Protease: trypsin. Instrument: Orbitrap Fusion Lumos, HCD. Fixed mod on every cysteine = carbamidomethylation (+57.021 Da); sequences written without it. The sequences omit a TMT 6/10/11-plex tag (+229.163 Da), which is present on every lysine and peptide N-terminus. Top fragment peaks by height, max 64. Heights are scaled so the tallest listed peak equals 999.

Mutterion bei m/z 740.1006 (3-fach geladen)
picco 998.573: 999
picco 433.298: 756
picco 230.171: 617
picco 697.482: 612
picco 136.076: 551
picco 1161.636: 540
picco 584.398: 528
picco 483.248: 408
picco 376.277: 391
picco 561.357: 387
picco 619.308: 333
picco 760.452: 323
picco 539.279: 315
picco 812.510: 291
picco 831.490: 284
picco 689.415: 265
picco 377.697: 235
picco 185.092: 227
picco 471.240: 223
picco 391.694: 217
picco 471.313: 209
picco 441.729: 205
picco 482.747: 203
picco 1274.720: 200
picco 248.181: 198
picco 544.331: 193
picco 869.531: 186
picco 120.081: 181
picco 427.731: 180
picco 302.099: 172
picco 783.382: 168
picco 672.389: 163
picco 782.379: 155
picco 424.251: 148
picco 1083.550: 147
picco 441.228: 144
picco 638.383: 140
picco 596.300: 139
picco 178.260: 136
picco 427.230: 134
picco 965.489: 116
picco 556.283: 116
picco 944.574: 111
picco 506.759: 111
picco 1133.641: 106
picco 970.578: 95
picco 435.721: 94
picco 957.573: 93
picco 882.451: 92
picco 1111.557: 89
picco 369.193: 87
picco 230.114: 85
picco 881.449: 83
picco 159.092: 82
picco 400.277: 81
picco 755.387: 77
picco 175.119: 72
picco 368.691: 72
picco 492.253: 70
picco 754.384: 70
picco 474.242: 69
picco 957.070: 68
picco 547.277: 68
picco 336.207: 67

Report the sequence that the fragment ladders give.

The neutral mass of the precursor (m/z 740.1006, 3+) is 2217.280 Da.

y series, read from the C-terminus, beginning at water plus a proton (19.018):
y1 376.277: +357.259 = K(+229.16)
y2 433.298: +57.021 = G
y3 561.357: +128.059 = Q
y4 689.415: +128.058 = Q
y5 760.452: +71.037 = A
y6 831.490: +71.038 = A
y7 944.574: +113.084 = L/I
Step from the final y ion to the whole peptide (MH+): 1273.71 = an unassigned stretch

b ladder (N-terminus first), start = proton (1.007):
b2 400.277: +399.270 = possibly A + V, or G + L/I, after taking off the terminal +229.16
b3 471.313: +71.036 = A
b4 584.398: +113.085 = L/I
b5 697.482: +113.084 = L/I
b6 812.510: +115.028 = maybe D
b7 869.531: +57.021 = G
b8 998.573: +129.042 = E
b9 1161.636: +163.063 = Y
b10 1274.720: +113.084 = L/I

Reading, N- to C-terminus: <399.270>ALL<115.028>GEYLLAAQQGK (unresolved stretches are given as masses). Each L may be isoleucine.

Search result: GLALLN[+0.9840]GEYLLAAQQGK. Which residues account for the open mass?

- [+229.1629]-GL: calculated 399.268, observed 399.270
- N[+0.9840]: calculated 115.027, observed 115.028
Total: 2217.277 Da calculated, 2217.280 Da from the precursor.

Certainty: very strong, 99%
What each peak is:
998.573,b8
433.298,y2
230.171,tag ion
697.482,b5
136.076,imm(Y)
1161.636,b9
584.398,b4
376.277,y1
561.357,y3
760.452,y5
812.510,b6
831.490,y6
689.415,y4
471.313,b3
1274.720,b10
544.331,y3-NH3
869.531,b7
302.099,int. N[+0.9840]GE
672.389,y4-NH3
944.574,y7
1133.641,a9
970.578,a8
400.277,b2